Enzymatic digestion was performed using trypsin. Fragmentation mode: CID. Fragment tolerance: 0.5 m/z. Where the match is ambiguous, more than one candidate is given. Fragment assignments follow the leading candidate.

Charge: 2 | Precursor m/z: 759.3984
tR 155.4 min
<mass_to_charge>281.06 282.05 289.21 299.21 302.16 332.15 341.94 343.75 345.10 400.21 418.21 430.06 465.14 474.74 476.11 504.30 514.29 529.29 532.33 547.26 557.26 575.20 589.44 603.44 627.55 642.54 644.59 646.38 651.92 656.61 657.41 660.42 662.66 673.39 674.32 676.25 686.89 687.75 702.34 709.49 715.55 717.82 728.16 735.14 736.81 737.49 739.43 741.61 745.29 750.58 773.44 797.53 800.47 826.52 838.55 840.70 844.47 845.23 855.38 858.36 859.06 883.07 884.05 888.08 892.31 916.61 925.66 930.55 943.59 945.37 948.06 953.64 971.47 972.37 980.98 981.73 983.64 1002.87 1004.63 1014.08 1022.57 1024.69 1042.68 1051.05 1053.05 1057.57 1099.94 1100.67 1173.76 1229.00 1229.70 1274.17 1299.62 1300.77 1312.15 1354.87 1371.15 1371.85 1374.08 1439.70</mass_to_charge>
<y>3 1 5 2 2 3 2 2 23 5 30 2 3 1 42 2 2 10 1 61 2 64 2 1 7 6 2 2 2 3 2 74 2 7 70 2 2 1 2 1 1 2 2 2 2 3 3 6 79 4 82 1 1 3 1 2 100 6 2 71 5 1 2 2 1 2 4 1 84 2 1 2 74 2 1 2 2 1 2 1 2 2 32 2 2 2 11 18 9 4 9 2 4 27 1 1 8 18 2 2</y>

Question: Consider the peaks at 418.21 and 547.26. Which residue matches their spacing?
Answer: The distance between the peaks is 129.05, which fits the residue mass of glutamate (E), 129.04.

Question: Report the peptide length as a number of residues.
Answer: Number of residues: 14.

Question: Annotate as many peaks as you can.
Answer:
y3 +AAK: 289.21
y4 +E: 418.21
y5 +E: 547.26
y6 +I: 660.42
y7 +I: 773.44
y8 +A: 844.47
y9 +V: 943.59
y10 +V: 1042.68
y11 +M: 1173.76
y12 2+ +E: 651.92
b3 +(+43.01)-TAE: 345.10
b4 +M: 476.11
b5 +V: 575.20
b6 +V: 674.32
b7 +A: 745.29
b8 +I: 858.36
b9 +I: 971.47
b10 +E: 1100.67
b11 +E: 1229.70
b12 +A: 1300.77
b13 +A: 1371.85
y4-H2O: 400.21
y5-H2O: 529.29
y8-H2O: 826.52
y9-H2O: 925.66
y10-H2O: 1024.69
b5-H2O: 557.26
b9-H2O: 953.64
precursor-H2O 2+: 750.58
b9 isotope: 972.37

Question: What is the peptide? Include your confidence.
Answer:
  (+43.01)-TAEMVVAIIEEAAK (90%)

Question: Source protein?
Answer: Uncharacterized protein YqjE (yqjE, P54542), residues 358 to 371.

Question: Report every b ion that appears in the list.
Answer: b3, b4, b5, b6, b7, b8, b9, b10, b11, b12 and b13.